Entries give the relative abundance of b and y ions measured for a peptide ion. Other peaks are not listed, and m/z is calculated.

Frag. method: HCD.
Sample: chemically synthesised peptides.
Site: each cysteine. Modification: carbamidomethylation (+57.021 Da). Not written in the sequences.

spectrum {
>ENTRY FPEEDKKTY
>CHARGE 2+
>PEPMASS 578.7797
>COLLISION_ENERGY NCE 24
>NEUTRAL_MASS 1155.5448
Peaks
505.245 (100%) (y_8^2+)
488.243 (31%) (b_8^2+)
912.431 (16%) (y_7)
283.129 (14%) (y_2)
874.430 (13%) (b_7)
456.719 (9%) (y_7^2+)
539.319 (9%) (y_4)
245.128 (8%) (b_2)
618.241 (8%) (b_5)
783.388 (7%) (y_6)
437.719 (6%) (b_7^2+)
1009.484 (6%) (y_8)
746.336 (5%) (b_6)
182.081 (4%) (y_1)
374.171 (4%) (b_3)
411.224 (4%) (y_3)
503.214 (3%) (b_4)
654.346 (3%) (y_5)
975.478 (3%) (b_8)
}

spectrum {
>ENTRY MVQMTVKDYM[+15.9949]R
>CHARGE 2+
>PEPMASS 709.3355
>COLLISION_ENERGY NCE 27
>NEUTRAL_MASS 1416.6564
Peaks
594.281 (100%) (y_9^2+)
359.175 (91%) (b_3)
728.340 (56%) (y_5)
928.456 (56%) (y_7)
1059.496 (55%) (y_8)
485.218 (42%) (y_3)
643.815 (39%) (y_10^2+)
600.245 (37%) (y_4)
827.408 (37%) (y_6)
231.116 (36%) (b_2)
1187.555 (35%) (y_9)
933.453 (32%) (b_8)
530.252 (24%) (y_8^2+)
175.119 (22%) (y_1)
591.263 (15%) (b_5)
490.215 (12%) (b_4)
464.731 (6%) (y_7^2+)
690.331 (5%) (b_6)
322.154 (4%) (y_2)
}

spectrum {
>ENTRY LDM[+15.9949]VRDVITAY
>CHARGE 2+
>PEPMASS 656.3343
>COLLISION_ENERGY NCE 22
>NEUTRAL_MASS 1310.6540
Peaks
958.503 (100%) (b_8)
253.118 (96%) (y_2)
182.081 (75%) (y_1)
354.166 (64%) (y_3)
1059.550 (62%) (b_9)
530.279 (61%) (b_9^2+)
565.797 (55%) (b_10^2+)
1130.587 (34%) (b_10)
845.419 (26%) (b_7)
479.755 (18%) (b_8^2+)
423.213 (14%) (b_7^2+)
467.250 (12%) (y_4)
229.118 (4%) (b_2)
376.154 (4%) (b_3)
631.323 (4%) (b_5)
746.350 (3%) (b_6)
837.446 (3%) (y_7)
936.515 (2%) (y_8)
1083.550 (2%) (y_9)
}

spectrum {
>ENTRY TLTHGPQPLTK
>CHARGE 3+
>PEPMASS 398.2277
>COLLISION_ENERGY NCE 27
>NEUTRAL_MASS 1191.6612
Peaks
489.772 (100%) (y_9^2+)
458.297 (94%) (y_4)
740.430 (80%) (y_7)
439.248 (70%) (y_8^2+)
248.160 (43%) (y_2)
546.314 (35%) (y_10^2+)
215.139 (25%) (b_2)
683.409 (18%) (y_6)
147.113 (17%) (y_1)
229.652 (15%) (y_4^2+)
361.245 (10%) (y_3)
735.378 (9%) (b_7)
416.719 (5%) (b_8^2+)
510.267 (5%) (b_5)
342.208 (4%) (y_6^2+)
368.193 (4%) (b_7^2+)
877.489 (4%) (y_8)
370.719 (3%) (y_7^2+)
227.126 (2%) (b_4^2+)
316.187 (2%) (b_3)
453.246 (2%) (b_4)
473.261 (2%) (b_9^2+)
586.356 (2%) (y_5)
607.320 (2%) (b_6)
832.431 (2%) (b_8)
255.637 (1%) (b_5^2+)
945.515 (1%) (b_9)
}

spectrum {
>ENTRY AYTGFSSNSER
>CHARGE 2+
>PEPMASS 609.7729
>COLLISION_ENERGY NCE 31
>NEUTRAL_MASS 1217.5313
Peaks
679.301 (100%) (y_6)
984.438 (92%) (y_9)
883.390 (86%) (y_8)
235.108 (49%) (b_2)
826.369 (40%) (y_7)
592.269 (35%) (y_5)
175.119 (11%) (y_1)
336.155 (11%) (b_3)
505.237 (10%) (y_4)
391.194 (6%) (y_3)
413.688 (6%) (y_7^2+)
492.723 (6%) (y_9^2+)
393.177 (4%) (b_4)
574.254 (3%) (y_10^2+)
304.162 (2%) (y_2)
540.245 (1%) (b_5)
}

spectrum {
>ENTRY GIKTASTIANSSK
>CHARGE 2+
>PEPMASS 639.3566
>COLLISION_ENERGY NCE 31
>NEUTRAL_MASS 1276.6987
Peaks
554.304 (100%) (y_11^2+)
979.505 (96%) (y_10)
878.458 (52%) (y_9)
807.421 (41%) (y_8)
400.255 (22%) (b_4)
506.257 (19%) (y_5)
1107.600 (15%) (y_11)
720.389 (14%) (y_7)
299.208 (11%) (b_3)
435.220 (11%) (y_4)
471.293 (10%) (b_5)
321.177 (9%) (y_3)
619.341 (9%) (y_6)
147.113 (7%) (y_1)
234.145 (7%) (y_2)
171.113 (5%) (b_2)
558.325 (4%) (b_6)
659.372 (4%) (b_7)
772.456 (3%) (b_8)
610.846 (2%) (y_12^2+)
843.493 (2%) (b_9)
1044.568 (2%) (b_11)
957.536 (1%) (b_10)
}

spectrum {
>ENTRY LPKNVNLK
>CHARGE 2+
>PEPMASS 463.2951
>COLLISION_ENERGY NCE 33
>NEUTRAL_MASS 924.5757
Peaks
406.753 (100%) (y_7^2+)
715.446 (33%) (y_6)
587.351 (32%) (y_5)
812.499 (24%) (y_7)
147.113 (15%) (y_1)
666.393 (12%) (b_6)
358.227 (10%) (y_6^2+)
374.240 (8%) (y_3)
260.197 (6%) (y_2)
211.144 (5%) (b_2)
473.308 (5%) (y_4)
453.282 (2%) (b_4)
779.477 (2%) (b_7)
339.239 (1%) (b_3)
}

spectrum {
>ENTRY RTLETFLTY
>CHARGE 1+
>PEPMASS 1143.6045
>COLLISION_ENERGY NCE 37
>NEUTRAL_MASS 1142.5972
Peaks
500.283 (100%) (b_4)
962.531 (45%) (b_8)
283.129 (35%) (y_2)
748.399 (35%) (b_6)
601.330 (29%) (b_5)
861.483 (27%) (b_7)
258.156 (22%) (b_2)
371.240 (20%) (b_3)
182.081 (12%) (y_1)
396.213 (2%) (y_3)
}

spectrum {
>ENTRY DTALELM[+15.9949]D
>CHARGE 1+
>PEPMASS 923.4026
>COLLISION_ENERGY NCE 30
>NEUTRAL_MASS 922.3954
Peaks
394.164 (100%) (y_3)
281.080 (85%) (y_2)
288.119 (81%) (b_3)
530.246 (67%) (b_5)
401.203 (48%) (b_4)
643.330 (43%) (b_6)
217.082 (31%) (b_2)
523.207 (25%) (y_4)
}

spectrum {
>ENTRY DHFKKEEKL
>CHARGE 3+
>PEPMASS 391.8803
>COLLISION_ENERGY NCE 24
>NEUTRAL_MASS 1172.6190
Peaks
461.274 (100%) (y_7^2+)
521.769 (66%) (b_8^2+)
253.093 (63%) (b_2)
132.102 (23%) (y_1)
328.679 (22%) (b_5^2+)
400.162 (17%) (b_3)
518.282 (16%) (y_4)
646.377 (14%) (y_5)
323.692 (12%) (y_5^2+)
260.197 (10%) (y_2)
264.632 (7%) (b_4^2+)
387.740 (6%) (y_6^2+)
457.722 (6%) (b_7^2+)
}

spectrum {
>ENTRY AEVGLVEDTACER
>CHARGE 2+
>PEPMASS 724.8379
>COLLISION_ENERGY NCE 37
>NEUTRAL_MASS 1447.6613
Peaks
880.346 (100%) (y_7)
201.087 (97%) (b_2)
979.415 (92%) (y_8)
636.277 (86%) (y_5)
1149.521 (61%) (y_10)
751.304 (49%) (y_6)
175.119 (30%) (y_1)
357.177 (24%) (b_4)
1092.499 (17%) (y_9)
535.229 (15%) (y_4)
300.155 (13%) (b_3)
1248.589 (13%) (y_11)
464.192 (10%) (y_3)
470.261 (8%) (b_5)
304.162 (6%) (y_2)
}

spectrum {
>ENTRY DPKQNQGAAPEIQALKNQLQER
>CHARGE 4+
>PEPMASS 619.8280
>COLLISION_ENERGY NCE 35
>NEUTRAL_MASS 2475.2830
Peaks
783.934 (100%) (y_13^2+)
175.119 (62%) (y_1)
522.958 (58%) (y_13^3+)
670.886 (40%) (y_11^2+)
787.406 (40%) (y_6)
384.685 (32%) (b_7^2+)
614.344 (29%) (y_10^2+)
915.501 (25%) (y_7)
292.145 (21%) (b_5^2+)
420.204 (19%) (b_8^2+)
735.407 (19%) (y_12^2+)
819.452 (19%) (y_14^2+)
1099.622 (19%) (y_9)
341.182 (15%) (b_3)
432.220 (15%) (y_3)
514.796 (15%) (y_8^2+)
545.304 (15%) (y_4)
550.315 (15%) (y_9^2+)
673.363 (14%) (y_5)
1028.585 (14%) (y_8)
469.241 (12%) (b_4)
213.087 (11%) (b_2)
304.162 (11%) (y_2)
356.175 (11%) (b_6^2+)
883.481 (11%) (y_16^2+)
458.254 (10%) (y_7^2+)
583.283 (10%) (b_5)
768.363 (8%) (b_7)
839.401 (8%) (b_8)
1227.680 (8%) (y_10)
910.438 (7%) (b_9)
455.723 (6%) (b_9^2+)
711.342 (6%) (b_6)
854.971 (6%) (y_15^2+)
394.206 (3%) (y_6^2+)
546.637 (3%) (y_14^3+)
755.408 (3%) (y_20^3+)
1340.765 (3%) (y_11)
}

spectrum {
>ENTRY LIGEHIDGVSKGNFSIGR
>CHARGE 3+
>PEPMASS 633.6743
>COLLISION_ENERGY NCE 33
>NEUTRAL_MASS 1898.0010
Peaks
750.389 (100%) (y_7)
836.924 (54%) (y_16^2+)
432.257 (31%) (y_4)
743.892 (31%) (y_14^2+)
965.516 (31%) (y_9)
1236.633 (27%) (y_12)
579.325 (25%) (y_5)
227.175 (20%) (b_2)
693.368 (20%) (y_6)
618.820 (19%) (y_12^2+)
1121.606 (19%) (y_11)
675.362 (18%) (y_13^2+)
550.298 (17%) (b_5)
561.307 (17%) (y_11^2+)
878.484 (17%) (y_8)
175.119 (15%) (y_1)
439.746 (14%) (y_8^2+)
483.262 (14%) (y_9^2+)
232.140 (13%) (y_2)
835.431 (11%) (b_8)
345.224 (10%) (y_3)
893.466 (10%) (y_17^2+)
934.499 (10%) (b_9)
1349.717 (9%) (y_13)
284.197 (8%) (b_3)
778.409 (8%) (b_7)
663.382 (7%) (b_6)
808.413 (4%) (y_15^2+)
1021.531 (4%) (b_10)
660.849 (3%) (b_13^2+)
1064.585 (3%) (y_10)
413.239 (2%) (b_4)
532.796 (2%) (y_10^2+)
}

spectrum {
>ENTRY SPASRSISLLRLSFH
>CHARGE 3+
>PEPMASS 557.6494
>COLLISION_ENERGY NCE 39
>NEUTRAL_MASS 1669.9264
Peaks
156.077 (100%) (y_1)
743.928 (16%) (y_13^2+)
684.902 (15%) (b_13^2+)
758.436 (11%) (b_14^2+)
185.092 (9%) (b_2)
584.844 (8%) (b_11^2+)
641.385 (6%) (b_12^2+)
792.454 (6%) (y_14^2+)
303.145 (5%) (y_2)
972.562 (5%) (y_8)
256.129 (4%) (b_3)
390.177 (4%) (y_3)
772.446 (4%) (y_6)
786.410 (4%) (b_8)
499.262 (3%) (b_5)
503.261 (3%) (y_4)
586.294 (3%) (b_6)
659.362 (3%) (y_5)
699.378 (3%) (b_7)
708.410 (3%) (y_12^2+)
899.495 (3%) (b_9)
250.135 (2%) (b_5^2+)
885.531 (2%) (y_7)
1012.579 (2%) (b_10)
1172.679 (2%) (y_10)
350.193 (1%) (b_7^2+)
393.709 (1%) (b_8^2+)
486.785 (1%) (y_8^2+)
}